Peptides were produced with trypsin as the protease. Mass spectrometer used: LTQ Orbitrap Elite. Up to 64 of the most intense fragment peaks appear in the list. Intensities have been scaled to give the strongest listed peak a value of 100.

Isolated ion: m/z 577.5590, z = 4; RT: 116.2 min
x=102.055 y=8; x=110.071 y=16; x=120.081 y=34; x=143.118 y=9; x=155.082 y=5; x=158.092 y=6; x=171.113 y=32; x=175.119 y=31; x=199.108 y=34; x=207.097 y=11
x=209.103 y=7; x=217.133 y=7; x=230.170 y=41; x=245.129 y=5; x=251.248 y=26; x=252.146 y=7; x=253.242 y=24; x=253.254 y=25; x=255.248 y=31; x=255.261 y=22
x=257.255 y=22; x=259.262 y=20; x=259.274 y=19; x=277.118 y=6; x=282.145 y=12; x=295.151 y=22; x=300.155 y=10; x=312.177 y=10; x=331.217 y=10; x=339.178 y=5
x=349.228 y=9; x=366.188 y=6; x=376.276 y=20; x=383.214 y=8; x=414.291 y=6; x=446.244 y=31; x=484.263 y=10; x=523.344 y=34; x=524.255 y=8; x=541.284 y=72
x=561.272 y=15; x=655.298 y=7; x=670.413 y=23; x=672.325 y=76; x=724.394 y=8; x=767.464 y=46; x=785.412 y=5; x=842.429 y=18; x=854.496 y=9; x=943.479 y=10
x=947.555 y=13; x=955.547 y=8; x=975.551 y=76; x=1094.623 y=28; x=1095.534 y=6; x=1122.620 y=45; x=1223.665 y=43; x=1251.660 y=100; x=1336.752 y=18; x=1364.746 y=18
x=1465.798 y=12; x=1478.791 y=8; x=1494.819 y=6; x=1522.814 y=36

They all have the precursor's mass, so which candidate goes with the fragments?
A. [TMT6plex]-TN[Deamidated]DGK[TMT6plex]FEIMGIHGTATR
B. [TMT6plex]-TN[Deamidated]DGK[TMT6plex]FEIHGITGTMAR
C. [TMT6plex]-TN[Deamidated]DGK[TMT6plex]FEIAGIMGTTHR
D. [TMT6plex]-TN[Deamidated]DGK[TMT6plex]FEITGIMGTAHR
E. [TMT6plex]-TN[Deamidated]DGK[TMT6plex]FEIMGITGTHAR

D
Counting the matched b and y ions gives 9 for A, 9 for B, 10 for C, 18 for D and 12 for E.

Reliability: secure
Peak labels:
- E immonium, 102.055
- H immonium, 110.071
- F immonium, 120.081
- int GI-CO, 143.118
- y1-NH3, 158.092
- int GI, 171.113
- y1, 175.119
- int AH, 209.103
- tag ion, 230.170
- int FE, 277.118
- y2-NH3, 295.151
- y2, 312.177
- b1, 331.217
- y3-NH3, 366.188
- y3, 383.214
- b2, 446.244
- y4, 484.263
- y5-NH3, 524.255
- y5, 541.284
- b3, 561.272
- y6-NH3, 655.298
- y6, 672.325
- b9-H2O²⁺, 724.394
- y7, 785.412
- y8, 842.429
- y9, 943.479
- a5, 947.555
- b5, 975.551
- a6, 1094.623
- b6, 1122.620
- a7, 1223.665
- b7, 1251.660
- a8, 1336.752
- b8, 1364.746
- b9, 1465.798
- a10, 1494.819
- b10, 1522.814